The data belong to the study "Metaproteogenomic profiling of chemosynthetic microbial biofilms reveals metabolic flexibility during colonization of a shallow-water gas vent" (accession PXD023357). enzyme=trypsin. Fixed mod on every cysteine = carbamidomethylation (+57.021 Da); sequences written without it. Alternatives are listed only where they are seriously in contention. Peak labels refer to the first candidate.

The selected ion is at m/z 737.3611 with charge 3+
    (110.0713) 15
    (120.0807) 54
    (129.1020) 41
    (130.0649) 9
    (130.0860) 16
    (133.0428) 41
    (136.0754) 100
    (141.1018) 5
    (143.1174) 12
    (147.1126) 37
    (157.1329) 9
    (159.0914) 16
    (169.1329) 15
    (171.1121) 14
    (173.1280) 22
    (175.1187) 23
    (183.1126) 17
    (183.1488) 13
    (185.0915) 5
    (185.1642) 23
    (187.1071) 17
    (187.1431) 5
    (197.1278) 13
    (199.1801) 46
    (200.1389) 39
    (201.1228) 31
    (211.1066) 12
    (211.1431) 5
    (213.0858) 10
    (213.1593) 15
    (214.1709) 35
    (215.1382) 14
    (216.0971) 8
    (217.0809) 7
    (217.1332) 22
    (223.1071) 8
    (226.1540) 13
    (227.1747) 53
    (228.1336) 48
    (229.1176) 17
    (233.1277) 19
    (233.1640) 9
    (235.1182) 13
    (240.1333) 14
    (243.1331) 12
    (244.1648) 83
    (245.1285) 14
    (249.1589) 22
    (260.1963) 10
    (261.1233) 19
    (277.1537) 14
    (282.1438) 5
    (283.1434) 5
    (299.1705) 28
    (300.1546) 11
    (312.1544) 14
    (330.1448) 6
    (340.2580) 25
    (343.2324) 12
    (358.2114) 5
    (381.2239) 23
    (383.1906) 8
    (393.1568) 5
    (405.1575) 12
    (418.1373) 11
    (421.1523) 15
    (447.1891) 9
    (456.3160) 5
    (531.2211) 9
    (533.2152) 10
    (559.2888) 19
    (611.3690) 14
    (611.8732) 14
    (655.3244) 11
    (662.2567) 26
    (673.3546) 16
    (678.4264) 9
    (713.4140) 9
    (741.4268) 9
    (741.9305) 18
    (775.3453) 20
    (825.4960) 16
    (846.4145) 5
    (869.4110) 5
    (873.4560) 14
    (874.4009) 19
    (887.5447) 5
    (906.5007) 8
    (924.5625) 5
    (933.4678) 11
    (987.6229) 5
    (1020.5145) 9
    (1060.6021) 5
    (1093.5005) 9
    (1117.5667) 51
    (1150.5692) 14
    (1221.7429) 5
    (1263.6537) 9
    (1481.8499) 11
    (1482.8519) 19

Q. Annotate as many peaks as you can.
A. 147.1126 is y1 | 244.1648 is y2 | 343.2324 is y3 | 456.3160 is y4 | 713.4140 is y6 | 1020.5145 is y8 | 1117.5667 is y9 | 559.2888 is y9^2+ | 227.1747 is b2 | 340.2580 is b3 | 933.4678 is b8 | 1093.5005 is b9 | 129.1020 is y1-18 | 130.0860 is y1-17 | 226.1540 is y2-18 | 199.1801 is a2 | 405.1575 is int PFC | 418.1373 is int CQE | 447.1891 is int SDPF | 531.2211 is int CQEI | 533.2152 is int PFCQ | 662.2567 is int PFCQE | 775.3453 is int PFCQEI | 120.0807 is F immonium | 133.0428 is C(cam) immonium

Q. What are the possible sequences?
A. ILLM[+15.9949]SDPFCPFCQEIVPK (confidence 0.98)

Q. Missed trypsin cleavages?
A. The peptide contains none.